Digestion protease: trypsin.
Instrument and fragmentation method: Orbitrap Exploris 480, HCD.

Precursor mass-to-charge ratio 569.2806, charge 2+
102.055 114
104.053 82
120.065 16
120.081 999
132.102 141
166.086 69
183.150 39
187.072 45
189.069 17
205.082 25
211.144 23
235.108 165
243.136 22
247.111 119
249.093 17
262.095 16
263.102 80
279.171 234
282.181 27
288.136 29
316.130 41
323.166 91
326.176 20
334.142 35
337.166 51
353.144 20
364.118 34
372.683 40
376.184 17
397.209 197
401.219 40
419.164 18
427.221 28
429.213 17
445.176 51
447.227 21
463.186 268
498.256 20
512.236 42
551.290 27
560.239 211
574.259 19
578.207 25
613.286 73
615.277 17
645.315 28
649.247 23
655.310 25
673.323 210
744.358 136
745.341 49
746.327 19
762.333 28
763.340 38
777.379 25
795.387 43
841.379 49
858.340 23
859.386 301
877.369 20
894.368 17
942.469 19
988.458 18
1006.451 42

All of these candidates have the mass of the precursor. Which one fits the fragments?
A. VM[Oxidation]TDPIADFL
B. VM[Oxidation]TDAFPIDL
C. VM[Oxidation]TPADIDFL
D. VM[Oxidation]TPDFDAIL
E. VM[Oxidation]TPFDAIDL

A

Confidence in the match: 99%
Assignments: y1 = 132.102, y2 = 279.171, b2 = 247.111, b4 = 463.186, b5 = 560.239, b6 = 673.323, b7 = 744.358, b8 = 859.386, b9 = 1006.451, y3-H2O = 376.184, y4-H2O = 447.227, b4-H2O = 445.176, b6-H2O = 655.310, b8-CH4SO = 795.387, b8-H2O = 841.379, int(PI-CO) = 183.150, int(AD) = 187.072, int(PI) = 211.144, int(DF-CO) = 235.108, int(M[Oxidation]T) = 249.093, int(DF) = 263.102, int(PIA) = 282.181, int(ADF) = 334.142, int(M[Oxidation]TD) = 364.118, int(DPIA) = 397.209, int(TDPI) = 427.221, immonium M = 104.053, immonium F = 120.081